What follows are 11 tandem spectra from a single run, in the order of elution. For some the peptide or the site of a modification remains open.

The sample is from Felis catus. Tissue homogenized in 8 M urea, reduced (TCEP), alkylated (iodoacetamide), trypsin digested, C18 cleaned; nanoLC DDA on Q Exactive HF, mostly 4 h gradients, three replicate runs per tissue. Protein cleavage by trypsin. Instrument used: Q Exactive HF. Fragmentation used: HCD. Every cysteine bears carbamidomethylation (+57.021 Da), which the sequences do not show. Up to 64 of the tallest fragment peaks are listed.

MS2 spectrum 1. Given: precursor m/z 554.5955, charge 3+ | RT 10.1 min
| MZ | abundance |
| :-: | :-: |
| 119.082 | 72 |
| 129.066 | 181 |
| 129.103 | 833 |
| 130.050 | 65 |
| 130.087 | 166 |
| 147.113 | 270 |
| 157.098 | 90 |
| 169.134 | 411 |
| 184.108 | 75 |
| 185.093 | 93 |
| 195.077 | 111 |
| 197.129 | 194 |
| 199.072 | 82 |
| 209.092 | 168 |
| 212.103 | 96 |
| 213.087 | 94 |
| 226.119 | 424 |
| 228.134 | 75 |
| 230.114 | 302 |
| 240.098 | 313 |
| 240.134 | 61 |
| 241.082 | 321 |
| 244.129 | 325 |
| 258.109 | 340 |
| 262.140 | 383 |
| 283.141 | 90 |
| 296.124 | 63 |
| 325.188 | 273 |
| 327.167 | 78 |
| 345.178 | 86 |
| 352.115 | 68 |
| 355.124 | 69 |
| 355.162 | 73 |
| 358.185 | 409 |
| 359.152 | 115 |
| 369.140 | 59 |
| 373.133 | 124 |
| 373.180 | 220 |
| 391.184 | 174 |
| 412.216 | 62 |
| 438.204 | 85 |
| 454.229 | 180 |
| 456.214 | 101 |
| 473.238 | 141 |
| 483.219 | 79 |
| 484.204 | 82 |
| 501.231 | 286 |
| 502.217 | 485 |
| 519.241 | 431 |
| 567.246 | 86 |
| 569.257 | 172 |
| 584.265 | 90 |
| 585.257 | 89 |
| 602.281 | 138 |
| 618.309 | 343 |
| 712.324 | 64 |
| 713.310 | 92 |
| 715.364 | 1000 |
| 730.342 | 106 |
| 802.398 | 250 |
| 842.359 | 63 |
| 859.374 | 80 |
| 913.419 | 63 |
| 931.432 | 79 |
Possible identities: {"DKTQEQESPVQEDK with an M+1 precursor": 0.99}
Annotated peaks: y1-H2O (129.103) | y1-NH3 (130.087) | y1 (147.113) | internal-SP-CO (157.098) | internal-PV-CO (169.134) | internal-SP (185.093) | internal-PV (197.129) | internal-TQ-H2O (212.103) | b2-H2O (226.119) | internal-VQ (228.134) | internal-TQ (230.114) | internal-QE-H2O (240.098) | b2 (244.129) | internal-QE (258.109) | y2 (262.140) | internal-PVQ (325.188) | b3-H2O (327.167) | b3 (345.178) | internal-QED-H2O (355.124) | y6^2 (358.185) | internal-QED (373.133) | y3 (391.184) | internal-PVQE (454.229) | b4-NH3 (456.214) | b4 (473.238) | y4-H2O (501.231) | y4-NH3 (502.217) | y4 (519.241) | internal-PVQED (569.257) | b5-H2O (584.265) | b5-NH3 (585.257) | b5 (602.281) | y5 (618.309) | b6-H2O (712.324) | b6-NH3 (713.310) | y6 (715.364) | b6 (730.342) | y7 (802.398) | b7-NH3 (842.359) | b7 (859.374) | y8-H2O (913.419) | y8 (931.432)

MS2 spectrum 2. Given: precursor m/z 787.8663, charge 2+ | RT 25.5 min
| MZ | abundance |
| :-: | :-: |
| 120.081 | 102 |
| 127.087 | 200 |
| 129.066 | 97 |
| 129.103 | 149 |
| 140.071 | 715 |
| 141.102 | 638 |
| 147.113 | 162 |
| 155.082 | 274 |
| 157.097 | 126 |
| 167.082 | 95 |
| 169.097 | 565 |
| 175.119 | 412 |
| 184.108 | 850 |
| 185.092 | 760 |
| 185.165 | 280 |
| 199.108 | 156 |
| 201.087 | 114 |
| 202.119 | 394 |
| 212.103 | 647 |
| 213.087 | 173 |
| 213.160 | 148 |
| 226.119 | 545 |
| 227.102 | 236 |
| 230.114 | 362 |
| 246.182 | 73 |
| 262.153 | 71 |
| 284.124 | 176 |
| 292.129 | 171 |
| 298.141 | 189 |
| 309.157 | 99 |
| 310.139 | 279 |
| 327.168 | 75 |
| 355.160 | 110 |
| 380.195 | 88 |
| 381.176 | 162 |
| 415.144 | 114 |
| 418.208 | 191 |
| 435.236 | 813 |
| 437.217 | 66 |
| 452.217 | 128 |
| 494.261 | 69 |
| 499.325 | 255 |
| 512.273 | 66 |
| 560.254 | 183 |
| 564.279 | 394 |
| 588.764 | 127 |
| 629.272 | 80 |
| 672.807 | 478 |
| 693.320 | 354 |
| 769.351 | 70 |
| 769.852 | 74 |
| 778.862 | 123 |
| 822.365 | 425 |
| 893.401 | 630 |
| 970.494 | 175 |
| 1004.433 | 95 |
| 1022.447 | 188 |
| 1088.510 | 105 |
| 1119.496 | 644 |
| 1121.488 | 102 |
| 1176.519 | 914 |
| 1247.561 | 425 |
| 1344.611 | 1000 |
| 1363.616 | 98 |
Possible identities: {"QTPAGPEAEEEPYR with an M+1 precursor": 0.99}
Annotated peaks: internal-GP-CO (127.087) | internal-AG (129.066) | internal-PA-CO (141.102) | internal-GP (155.082) | internal-PA (169.097) | y1 (175.119) | internal-TP (199.108) | internal-EA (201.087) | a2 (202.119) | b2-H2O (212.103) | b2-NH3 (213.087) | internal-PAG (226.119) | internal-PE (227.102) | b2 (230.114) | internal-GPE (284.124) | internal-PEA (298.141) | b3-H2O (309.157) | b3-NH3 (310.139) | b3 (327.168) | internal-AGPE (355.160) | b4-H2O (380.195) | b4-NH3 (381.176) | y3-NH3 (418.208) | y3 (435.236) | b5-H2O (437.217) | internal-PAGPE (452.217) | y9^2 (560.254) | y4 (564.279) | y10^2 (588.764) | y12^2 (672.807) | y5 (693.320) | y6 (822.365) | y7 (893.401) | y8-H2O (1004.433) | y8 (1022.447) | y9 (1119.496) | b11-H2O (1121.488) | y10 (1176.519) | y11 (1247.561) | y12 (1344.611)

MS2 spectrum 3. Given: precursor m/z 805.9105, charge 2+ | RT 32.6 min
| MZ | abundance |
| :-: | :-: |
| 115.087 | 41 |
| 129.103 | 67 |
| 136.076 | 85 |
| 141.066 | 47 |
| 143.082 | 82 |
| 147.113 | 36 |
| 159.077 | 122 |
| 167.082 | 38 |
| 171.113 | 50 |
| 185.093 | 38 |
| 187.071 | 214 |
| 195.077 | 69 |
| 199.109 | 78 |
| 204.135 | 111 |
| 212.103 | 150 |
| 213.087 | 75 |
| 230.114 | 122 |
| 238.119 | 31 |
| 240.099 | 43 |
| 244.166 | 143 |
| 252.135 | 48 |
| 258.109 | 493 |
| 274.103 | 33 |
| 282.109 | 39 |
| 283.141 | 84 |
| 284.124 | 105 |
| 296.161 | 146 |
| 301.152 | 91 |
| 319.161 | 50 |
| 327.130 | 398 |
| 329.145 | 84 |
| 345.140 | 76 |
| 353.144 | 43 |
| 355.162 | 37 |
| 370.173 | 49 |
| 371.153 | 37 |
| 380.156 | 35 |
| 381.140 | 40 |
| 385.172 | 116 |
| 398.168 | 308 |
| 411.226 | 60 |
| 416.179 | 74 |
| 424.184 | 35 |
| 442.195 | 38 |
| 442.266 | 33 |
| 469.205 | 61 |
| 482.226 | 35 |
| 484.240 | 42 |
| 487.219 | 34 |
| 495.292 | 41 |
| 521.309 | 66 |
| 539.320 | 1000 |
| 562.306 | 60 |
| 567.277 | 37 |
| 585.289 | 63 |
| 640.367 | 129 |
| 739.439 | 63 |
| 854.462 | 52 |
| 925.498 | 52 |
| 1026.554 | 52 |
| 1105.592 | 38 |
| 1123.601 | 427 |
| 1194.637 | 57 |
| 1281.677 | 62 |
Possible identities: {"ADAASAPTADVTPPTPK with an M+1 precursor": 0.99}
Annotated peaks: internal-AA-CO (115.087) | y1-H2O (129.103) | internal-AA (143.082) | y1 (147.113) | a2 (159.077) | internal-PT-CO (171.113) | b2 (187.071) | internal-PT (199.109) | a3 (230.114) | b3-H2O (240.099) | y2 (244.166) | b3 (258.109) | internal-TPP (296.161) | a4 (301.152) | b4 (329.145) | internal-DAAS (345.140) | internal-PTAD (385.172) | b5-H2O (398.168) | b5 (416.179) | y4 (442.266) | b6-H2O (469.205) | internal-PTADV (484.240) | b6 (487.219) | y5-H2O (521.309) | y5 (539.320) | y11^2 (562.306) | internal-PTADVT (585.289) | y6 (640.367) | y7 (739.439) | y8 (854.462) | y9 (925.498) | y10 (1026.554) | y11-H2O (1105.592) | y11 (1123.601) | y12 (1194.637) | y13 (1281.677)

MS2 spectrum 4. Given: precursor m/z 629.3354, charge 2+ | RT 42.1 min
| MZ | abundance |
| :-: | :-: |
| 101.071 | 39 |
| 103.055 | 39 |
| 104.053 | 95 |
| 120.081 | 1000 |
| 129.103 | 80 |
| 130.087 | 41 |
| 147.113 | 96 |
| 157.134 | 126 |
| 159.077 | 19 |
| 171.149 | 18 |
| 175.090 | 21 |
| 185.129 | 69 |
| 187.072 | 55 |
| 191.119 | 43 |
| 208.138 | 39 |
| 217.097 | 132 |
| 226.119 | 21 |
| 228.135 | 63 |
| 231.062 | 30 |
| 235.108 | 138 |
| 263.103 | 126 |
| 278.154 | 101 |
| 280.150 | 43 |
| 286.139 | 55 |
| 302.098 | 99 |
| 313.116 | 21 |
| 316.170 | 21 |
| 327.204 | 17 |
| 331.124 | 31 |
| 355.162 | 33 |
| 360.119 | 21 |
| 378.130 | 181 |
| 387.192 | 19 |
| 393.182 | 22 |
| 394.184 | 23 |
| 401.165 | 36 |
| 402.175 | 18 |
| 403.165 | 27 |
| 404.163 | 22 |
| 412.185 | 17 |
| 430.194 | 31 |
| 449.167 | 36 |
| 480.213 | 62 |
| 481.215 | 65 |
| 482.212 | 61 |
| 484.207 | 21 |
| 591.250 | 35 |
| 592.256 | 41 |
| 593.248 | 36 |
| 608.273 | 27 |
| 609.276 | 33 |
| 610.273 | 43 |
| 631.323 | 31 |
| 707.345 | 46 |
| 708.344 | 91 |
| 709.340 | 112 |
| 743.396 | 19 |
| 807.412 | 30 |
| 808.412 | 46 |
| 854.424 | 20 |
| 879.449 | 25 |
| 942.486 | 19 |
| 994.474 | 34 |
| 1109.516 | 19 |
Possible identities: {"AIMAQLPQEQ(deam)K": 0.30, "AIMAQLPQ(deam)EQK": 0.10}
The fragments leave the site open.
Annotated peaks, assuming the first: immonium Q (101.071) | immonium M (104.053) | y1-H2O (129.103) | y1-NH3 (130.087) | y1 (147.113) | a2 (157.134) | b2 (185.129) | b3 (316.170) | y3-H2O (387.192) | y6 (743.396) | y7-NH3 (854.424) | y8 (942.486)

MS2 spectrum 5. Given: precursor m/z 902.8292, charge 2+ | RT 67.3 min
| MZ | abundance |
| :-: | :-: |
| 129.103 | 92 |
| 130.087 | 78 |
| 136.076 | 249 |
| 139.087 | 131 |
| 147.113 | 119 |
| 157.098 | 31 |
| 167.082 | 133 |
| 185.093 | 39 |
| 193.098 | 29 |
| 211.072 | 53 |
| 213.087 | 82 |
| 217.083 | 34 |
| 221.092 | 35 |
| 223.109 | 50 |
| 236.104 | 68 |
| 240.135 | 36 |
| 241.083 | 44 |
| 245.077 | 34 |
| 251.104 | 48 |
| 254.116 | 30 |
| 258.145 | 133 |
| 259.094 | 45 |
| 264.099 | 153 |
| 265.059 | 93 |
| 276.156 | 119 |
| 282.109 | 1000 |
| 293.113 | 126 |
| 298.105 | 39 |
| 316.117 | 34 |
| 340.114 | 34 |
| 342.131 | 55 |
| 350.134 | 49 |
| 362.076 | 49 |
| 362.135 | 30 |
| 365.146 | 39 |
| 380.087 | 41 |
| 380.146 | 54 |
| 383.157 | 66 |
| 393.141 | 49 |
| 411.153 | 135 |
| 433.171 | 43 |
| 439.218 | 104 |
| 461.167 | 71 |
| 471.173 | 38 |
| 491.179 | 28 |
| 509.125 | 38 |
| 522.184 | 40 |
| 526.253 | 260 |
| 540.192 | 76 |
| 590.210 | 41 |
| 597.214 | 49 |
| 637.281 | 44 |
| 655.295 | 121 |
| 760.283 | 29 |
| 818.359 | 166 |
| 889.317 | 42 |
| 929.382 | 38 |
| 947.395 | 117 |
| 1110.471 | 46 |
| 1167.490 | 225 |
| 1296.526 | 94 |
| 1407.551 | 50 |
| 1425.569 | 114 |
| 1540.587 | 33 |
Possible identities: {"S(ph)PDEEGYEYESYEK": 0.95}
Annotated peaks: y1-H2O (129.103) | y1-NH3 (130.087) | immonium Y (136.076) | y1 (147.113) | b2-H3PO4 (167.082) | internal-PD-CO (185.093) | internal-GY-CO (193.098) | internal-PD (213.087) | internal-ES (217.083) | internal-GY (221.092) | internal-SY-CO (223.109) | internal-EE-H2O (241.083) | internal-DE (245.077) | internal-SY (251.104) | y2-H2O (258.145) | internal-EE (259.094) | b2 (265.059) | y2 (276.156) | b3-H3PO4 (282.109) | internal-YE (293.113) | internal-EEG-H2O (298.105) | internal-EEG (316.117) | internal-PDE (342.131) | internal-EGY (350.134) | b3-H2O (362.076) | internal-YES-H2O (362.135) | b3 (380.087) | internal-YES (380.146) | b4-H3PO4 (411.153) | y3 (439.218) | internal-PDEE (471.173) | b4 (509.125) | y4 (526.253) | b5-H3PO4 (540.192) | b6-H3PO4 (597.214) | y5-H2O (637.281) | y5 (655.295) | b7-H3PO4 (760.283) | y6 (818.359) | b8-H3PO4 (889.317) | y7-H2O (929.382) | y7 (947.395) | y8 (1110.471) | y9 (1167.490) | y10 (1296.526) | y11-H2O (1407.551) | y11 (1425.569) | y12 (1540.587)

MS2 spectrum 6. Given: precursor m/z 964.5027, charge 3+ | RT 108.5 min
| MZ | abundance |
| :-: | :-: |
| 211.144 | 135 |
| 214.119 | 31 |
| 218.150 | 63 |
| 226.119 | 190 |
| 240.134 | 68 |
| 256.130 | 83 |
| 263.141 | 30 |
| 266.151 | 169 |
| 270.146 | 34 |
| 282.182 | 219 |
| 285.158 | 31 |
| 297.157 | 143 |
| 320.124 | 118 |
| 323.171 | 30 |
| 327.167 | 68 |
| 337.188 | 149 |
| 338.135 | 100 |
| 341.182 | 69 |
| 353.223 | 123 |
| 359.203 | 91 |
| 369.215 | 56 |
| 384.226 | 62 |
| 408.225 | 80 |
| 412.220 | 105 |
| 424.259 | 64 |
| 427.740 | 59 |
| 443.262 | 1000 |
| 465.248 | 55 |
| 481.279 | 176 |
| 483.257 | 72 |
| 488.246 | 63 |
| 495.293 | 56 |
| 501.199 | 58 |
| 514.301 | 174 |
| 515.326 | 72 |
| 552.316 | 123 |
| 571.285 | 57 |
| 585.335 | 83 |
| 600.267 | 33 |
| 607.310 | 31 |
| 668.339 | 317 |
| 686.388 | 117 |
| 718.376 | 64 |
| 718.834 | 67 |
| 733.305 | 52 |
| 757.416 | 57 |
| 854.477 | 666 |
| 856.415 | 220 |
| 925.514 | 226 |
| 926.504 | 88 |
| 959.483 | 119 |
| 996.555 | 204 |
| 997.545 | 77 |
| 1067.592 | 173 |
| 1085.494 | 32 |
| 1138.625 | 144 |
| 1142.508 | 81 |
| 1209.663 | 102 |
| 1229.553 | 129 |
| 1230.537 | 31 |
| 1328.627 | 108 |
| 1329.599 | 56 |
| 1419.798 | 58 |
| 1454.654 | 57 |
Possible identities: {"APPASKPS(ph)PTAAGATSPLAAAAAPATAAPQAK": 0.70, "APPASKPSPTAAGATS(ph)PLAAAAAPATAAPQAK": 0.15}
The fragments leave the site open.
Annotated peaks, assuming the first: internal-PL (211.144) | internal-AAA (214.119) | y2 (218.150) | internal-PQ (226.119) | internal-AAP (240.134) | internal-PAS (256.130) | b3 (266.151) | internal-PTA (270.146) | internal-PLA (282.182) | internal-AAAA (285.158) | internal-APQ (297.157) | b4 (337.188) | internal-PTAA (341.182) | internal-PLAA (353.223) | internal-SPLA (369.215) | internal-PASK (384.226) | b9-H3PO4^2 (408.225) | internal-PATAA (412.220) | internal-PLAAA (424.259) | y9^2 (427.740) | y4 (443.262) | internal-PPASK (481.279) | internal-PLAAAA (495.293) | y5 (514.301) | b6 (552.316) | y6 (585.335) | y7 (686.388) | y8 (757.416) | y9 (854.477) | y10 (925.514) | y11 (996.555) | y12 (1067.592) | y13 (1138.625) | y14 (1209.663) | y16 (1419.798)

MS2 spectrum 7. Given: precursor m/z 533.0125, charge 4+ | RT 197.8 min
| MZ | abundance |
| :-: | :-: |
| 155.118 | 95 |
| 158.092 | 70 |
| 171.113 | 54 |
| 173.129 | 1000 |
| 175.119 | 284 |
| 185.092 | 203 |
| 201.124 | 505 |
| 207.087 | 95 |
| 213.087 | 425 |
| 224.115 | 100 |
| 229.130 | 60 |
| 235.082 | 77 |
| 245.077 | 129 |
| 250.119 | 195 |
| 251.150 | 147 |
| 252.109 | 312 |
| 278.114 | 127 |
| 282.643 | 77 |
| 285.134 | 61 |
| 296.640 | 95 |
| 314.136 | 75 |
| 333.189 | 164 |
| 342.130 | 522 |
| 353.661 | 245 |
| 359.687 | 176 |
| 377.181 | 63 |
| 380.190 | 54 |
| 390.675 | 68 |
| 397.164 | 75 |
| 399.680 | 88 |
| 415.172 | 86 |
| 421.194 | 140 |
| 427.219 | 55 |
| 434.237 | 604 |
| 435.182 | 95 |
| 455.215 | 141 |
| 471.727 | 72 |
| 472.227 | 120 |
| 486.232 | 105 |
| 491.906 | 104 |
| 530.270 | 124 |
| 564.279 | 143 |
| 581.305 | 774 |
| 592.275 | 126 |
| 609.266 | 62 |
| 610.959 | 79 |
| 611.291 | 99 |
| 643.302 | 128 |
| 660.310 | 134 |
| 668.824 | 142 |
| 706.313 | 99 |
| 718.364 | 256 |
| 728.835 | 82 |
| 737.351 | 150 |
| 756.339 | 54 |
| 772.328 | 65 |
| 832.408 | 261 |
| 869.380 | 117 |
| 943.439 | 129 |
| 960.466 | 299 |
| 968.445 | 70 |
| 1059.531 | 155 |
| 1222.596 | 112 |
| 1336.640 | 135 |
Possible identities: {"VTPDELHNYVQNHFTSAR with an M+1 precursor": 0.99}
Annotated peaks: y1-NH3 (158.092) | a2 (173.129) | y1 (175.119) | internal-PD-CO (185.092) | b2 (201.124) | internal-PD (213.087) | internal-HN-CO (224.115) | y2-NH3 (229.130) | internal-DE (245.077) | internal-NY-CO (250.119) | internal-LH (251.150) | internal-HN (252.109) | internal-NY (278.114) | y5-NH3^2 (282.643) | internal-HF (285.134) | internal-TPD (314.136) | y3 (333.189) | internal-PDE (342.130) | y6^2 (359.687) | internal-NYV (377.181) | internal-ELH (380.190) | internal-HNY (415.172) | y4 (434.237) | internal-PDEL (455.215) | y8-H2O^2 (471.727) | y8-NH3^2 (472.227) | y12^3 (491.906) | y9^2 (530.270) | y5-NH3 (564.279) | y5 (581.305) | internal-PDELH (592.275) | y15^3 (610.959) | y15^3+i (611.291) | y16^3 (643.302) | y11-NH3^2 (660.310) | y11^2 (668.824) | internal-PDELHN (706.313) | y6 (718.364) | y12-NH3^2 (728.835) | y12^2 (737.351) | y7 (832.408) | y8-NH3 (943.439) | y8 (960.466) | b17-H2O^2 (968.445) | y9 (1059.531) | y10 (1222.596) | y11 (1336.640)

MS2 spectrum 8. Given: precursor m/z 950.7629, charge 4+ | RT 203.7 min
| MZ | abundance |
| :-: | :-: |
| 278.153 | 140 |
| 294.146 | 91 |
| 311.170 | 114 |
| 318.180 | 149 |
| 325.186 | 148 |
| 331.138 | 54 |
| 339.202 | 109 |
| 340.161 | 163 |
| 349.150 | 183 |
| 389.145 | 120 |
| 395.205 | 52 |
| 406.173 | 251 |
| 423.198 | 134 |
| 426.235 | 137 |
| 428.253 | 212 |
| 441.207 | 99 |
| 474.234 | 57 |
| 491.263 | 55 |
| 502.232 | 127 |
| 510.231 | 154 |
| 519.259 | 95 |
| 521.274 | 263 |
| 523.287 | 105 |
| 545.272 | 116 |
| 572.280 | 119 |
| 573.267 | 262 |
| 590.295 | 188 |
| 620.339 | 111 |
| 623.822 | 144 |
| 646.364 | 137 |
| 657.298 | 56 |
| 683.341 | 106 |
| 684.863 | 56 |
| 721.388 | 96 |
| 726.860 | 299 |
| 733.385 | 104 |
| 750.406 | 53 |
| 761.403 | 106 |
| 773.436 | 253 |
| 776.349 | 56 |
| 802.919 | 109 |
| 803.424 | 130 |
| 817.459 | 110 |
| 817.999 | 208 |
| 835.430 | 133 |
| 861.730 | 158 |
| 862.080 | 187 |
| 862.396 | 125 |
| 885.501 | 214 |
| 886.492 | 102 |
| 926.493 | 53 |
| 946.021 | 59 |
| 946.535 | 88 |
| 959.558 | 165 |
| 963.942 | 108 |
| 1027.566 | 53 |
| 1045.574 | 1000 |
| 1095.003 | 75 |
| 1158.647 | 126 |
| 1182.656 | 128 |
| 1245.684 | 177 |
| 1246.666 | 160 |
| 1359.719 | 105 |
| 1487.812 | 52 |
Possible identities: {"NSFGLAPAAPLQVHAPLSPNQTVEISLPLNTVGSVMK with an M+2 precursor": 0.55, "NSFGLAPAAPLQVHAPLSPN(deam)QTVEISLPLNTVGSVMK with an M+1 precursor": 0.25, "NSFGLAPAAPLQVHAPLSPNQ(deam)TVEISLPLNTVGSVMK with an M+1 precursor": 0.05}
The extra dalton could be deamidation or an isotope peak.
Annotated peaks, assuming the first: y2 (278.153) | internal-APAA (311.170) | internal-FGL (318.180) | internal-PLN (325.186) | b3-H2O (331.138) | internal-PLQ (339.202) | internal-PNQ (340.161) | b3 (349.150) | b4-NH3 (389.145) | b4 (406.173) | internal-PLNT (426.235) | internal-LNTV (428.253) | internal-PNQT (441.207) | a5 (491.263) | b5-NH3 (502.232) | b5 (519.259) | y5 (521.274) | y10^2 (523.287) | b6-H2O (572.280) | b6-NH3 (573.267) | b6 (590.295) | y6 (620.339) | internal-PLQVHA (646.364) | y7 (721.388) | y8 (835.430) | b18^2 (886.492) | b19-NH3^2 (926.493) | precursor-NH3^4 (946.021) | y10-H2O (1027.566) | y10 (1045.574) | y11 (1158.647) | y12 (1245.684) | y14 (1487.812)

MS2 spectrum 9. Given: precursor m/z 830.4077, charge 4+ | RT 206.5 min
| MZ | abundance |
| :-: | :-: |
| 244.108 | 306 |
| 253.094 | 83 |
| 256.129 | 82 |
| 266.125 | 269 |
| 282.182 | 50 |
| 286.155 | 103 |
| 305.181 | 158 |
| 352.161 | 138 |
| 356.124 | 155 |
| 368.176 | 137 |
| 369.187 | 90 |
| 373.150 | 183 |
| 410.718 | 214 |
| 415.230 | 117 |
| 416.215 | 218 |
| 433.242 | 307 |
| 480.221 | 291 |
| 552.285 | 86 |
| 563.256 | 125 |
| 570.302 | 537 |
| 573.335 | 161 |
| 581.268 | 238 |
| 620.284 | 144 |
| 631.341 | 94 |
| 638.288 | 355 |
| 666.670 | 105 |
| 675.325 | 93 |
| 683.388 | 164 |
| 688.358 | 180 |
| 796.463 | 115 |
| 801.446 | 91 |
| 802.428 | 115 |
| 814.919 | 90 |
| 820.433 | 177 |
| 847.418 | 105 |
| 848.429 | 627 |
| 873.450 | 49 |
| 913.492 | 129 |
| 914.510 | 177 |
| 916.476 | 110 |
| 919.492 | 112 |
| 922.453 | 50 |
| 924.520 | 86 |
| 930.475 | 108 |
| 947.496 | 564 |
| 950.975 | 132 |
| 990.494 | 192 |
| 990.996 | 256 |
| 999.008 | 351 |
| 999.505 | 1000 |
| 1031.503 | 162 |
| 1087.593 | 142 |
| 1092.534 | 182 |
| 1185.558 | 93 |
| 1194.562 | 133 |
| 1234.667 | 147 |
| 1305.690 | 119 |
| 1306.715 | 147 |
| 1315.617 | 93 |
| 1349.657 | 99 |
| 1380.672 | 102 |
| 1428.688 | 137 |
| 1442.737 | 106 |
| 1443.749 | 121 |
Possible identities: {"TEEKPIFSLDTVASAESMSVYDDIDADVLR with an M+2 precursor": 0.60}
Annotated peaks: y5 (573.335) | y6 (688.358) | y7 (801.446) | y8 (916.476) | y9 (1031.503) | y10 (1194.562) | y12 (1380.672)

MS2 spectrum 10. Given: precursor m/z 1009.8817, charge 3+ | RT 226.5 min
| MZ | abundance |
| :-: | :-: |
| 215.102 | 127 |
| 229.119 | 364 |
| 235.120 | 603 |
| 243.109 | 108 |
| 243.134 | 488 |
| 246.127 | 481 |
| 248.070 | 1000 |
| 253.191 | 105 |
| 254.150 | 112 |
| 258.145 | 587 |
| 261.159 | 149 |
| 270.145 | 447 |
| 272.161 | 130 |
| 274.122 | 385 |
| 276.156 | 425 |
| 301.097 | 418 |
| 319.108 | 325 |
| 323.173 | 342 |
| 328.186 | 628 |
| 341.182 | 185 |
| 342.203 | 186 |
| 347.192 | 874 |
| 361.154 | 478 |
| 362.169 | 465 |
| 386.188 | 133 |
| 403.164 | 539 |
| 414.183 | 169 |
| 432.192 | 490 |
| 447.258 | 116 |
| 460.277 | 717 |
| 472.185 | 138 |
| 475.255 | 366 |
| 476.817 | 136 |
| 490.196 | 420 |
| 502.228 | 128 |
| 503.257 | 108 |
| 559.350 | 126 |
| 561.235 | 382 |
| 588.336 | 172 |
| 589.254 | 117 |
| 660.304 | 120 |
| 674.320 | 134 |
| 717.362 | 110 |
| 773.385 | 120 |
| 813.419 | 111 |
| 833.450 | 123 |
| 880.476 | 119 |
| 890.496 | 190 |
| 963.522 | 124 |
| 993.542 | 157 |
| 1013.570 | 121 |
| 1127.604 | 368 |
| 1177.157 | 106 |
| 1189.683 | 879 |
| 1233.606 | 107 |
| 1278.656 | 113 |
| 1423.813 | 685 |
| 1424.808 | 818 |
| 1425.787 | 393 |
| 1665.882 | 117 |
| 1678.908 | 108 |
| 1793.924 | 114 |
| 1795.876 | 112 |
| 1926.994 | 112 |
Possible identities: {"IASCLEVLDVFLNQPHPVLSSFVLAEK with an M+2 precursor": 0.85, "IASCLEVLDVFLN(deam)QPHPVLSSFVLAEK with an M+1 precursor": 0.10}
The extra dalton could be deamidation or an isotope peak.
Annotated peaks, assuming the first: b3-H2O (254.150) | y2-H2O (258.145) | b3 (272.161) | y2 (276.156) | internal-ASC-H2O (301.097) | internal-ASC (319.108) | internal-VLD (328.186) | internal-LEV (342.203) | y3 (347.192) | internal-SCL (361.154) | internal-DVF (362.169) | internal-CLE (403.164) | b4-H2O (414.183) | b4 (432.192) | internal-SFVL (447.258) | y4 (460.277) | internal-LDVF (475.255) | internal-SCLE (490.196) | y5 (559.350) | b6 (674.320) | b7 (773.385) | y15^2 (833.450) | y8 (880.476) | y17^2 (963.522) | y11 (1189.683) | y13 (1423.813) | y13+i (1424.808) | y15 (1665.882)

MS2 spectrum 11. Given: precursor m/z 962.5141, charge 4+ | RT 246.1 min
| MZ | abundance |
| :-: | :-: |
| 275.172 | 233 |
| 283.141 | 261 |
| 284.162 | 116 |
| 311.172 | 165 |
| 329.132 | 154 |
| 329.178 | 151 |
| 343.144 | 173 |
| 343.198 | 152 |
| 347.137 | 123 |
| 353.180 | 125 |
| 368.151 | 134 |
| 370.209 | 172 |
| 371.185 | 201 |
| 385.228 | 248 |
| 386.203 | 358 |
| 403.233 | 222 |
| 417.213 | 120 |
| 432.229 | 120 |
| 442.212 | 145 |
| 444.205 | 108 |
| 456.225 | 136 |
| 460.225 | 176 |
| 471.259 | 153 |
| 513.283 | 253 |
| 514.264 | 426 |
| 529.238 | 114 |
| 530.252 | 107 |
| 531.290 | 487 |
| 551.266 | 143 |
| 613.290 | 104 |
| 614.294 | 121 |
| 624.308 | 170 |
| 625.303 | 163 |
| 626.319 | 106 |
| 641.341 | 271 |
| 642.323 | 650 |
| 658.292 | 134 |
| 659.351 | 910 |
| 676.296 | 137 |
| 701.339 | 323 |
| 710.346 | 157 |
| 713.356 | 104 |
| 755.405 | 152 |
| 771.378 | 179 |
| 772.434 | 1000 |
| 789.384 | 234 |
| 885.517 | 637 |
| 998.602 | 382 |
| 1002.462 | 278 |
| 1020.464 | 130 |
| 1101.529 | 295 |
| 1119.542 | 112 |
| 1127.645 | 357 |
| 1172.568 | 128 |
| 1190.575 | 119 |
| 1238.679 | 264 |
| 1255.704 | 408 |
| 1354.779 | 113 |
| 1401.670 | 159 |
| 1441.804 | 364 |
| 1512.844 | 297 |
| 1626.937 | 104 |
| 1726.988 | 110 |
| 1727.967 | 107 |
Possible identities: {"MGASLSELSGSVAQTVTQLQMTLASVQELLIQQQQK with an M+1 precursor": 0.95}
Annotated peaks: y2 (275.172) | b4-H2O (329.132) | internal-TQL (343.198) | b4 (347.137) | internal-QLQ (370.209) | y3-NH3 (386.203) | y3 (403.233) | a5 (432.229) | b5-H2O (442.212) | b5 (460.225) | internal-TQLQ (471.259) | y4-H2O (513.283) | y4-NH3 (514.264) | y4 (531.290) | y5-NH3 (642.323) | b7-H2O (658.292) | y5 (659.351) | b7 (676.296) | y6-NH3 (755.405) | b8-H2O (771.378) | y6 (772.434) | b8 (789.384) | y7 (885.517) | y8 (998.602) | b11-H2O (1002.462) | b11 (1020.464) | b12-H2O (1101.529) | b12 (1119.542) | y9 (1127.645) | b13-H2O (1172.568) | b13 (1190.575) | y10-NH3 (1238.679) | y10 (1255.704) | y11 (1354.779) | b15-H2O (1401.670) | y12 (1441.804) | y13 (1512.844) | y15 (1726.988)